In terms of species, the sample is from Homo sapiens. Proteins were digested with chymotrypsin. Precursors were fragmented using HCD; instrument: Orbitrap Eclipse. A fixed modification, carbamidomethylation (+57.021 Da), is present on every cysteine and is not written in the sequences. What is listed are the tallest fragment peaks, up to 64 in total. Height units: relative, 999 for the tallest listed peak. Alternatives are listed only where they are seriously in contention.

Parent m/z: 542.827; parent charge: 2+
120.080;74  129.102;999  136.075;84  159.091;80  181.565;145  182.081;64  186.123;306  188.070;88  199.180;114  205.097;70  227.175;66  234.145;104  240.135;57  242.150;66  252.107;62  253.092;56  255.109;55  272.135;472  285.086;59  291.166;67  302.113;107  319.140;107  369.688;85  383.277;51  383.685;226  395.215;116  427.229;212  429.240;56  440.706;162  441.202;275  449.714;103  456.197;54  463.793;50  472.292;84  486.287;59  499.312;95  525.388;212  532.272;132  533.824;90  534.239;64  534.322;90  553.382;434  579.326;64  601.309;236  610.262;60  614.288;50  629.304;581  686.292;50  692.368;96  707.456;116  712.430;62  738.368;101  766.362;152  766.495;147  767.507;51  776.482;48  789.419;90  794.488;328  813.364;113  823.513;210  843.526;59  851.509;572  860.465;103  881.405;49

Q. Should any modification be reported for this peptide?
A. No, nothing to report.

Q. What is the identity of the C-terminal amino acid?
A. Serine [S].

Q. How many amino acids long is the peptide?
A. 11 residues in total.

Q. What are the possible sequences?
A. ILRGLPGSGKS
Probability: 99%

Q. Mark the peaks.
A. 199.180 (a2), 227.175 (b2), 234.145 (y2), 291.166 (y3), 383.277 (b3), 427.229 (int(PGSGK)), 486.287 (y10^2), 525.388 (a5), 532.272 (y6), 533.824 (parent-18^2), 534.322 (parent-18^2 isotope), 553.382 (b5), 707.456 (b7), 766.495 (a8), 776.482 (b8-18), 794.488 (b8), 823.513 (a9), 851.509 (b9)

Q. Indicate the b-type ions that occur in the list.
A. b2, b3, b5, b7, b8 and b9.

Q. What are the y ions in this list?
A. y2, y3, y6 and y10.

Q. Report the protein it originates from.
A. 2',3'-cyclic-nucleotide 3'-phosphodiesterase (CNP, P09543), residues 54 to 64 (not unique: other genes encoding it, 1).

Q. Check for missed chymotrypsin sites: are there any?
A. 1, C-terminal to L2.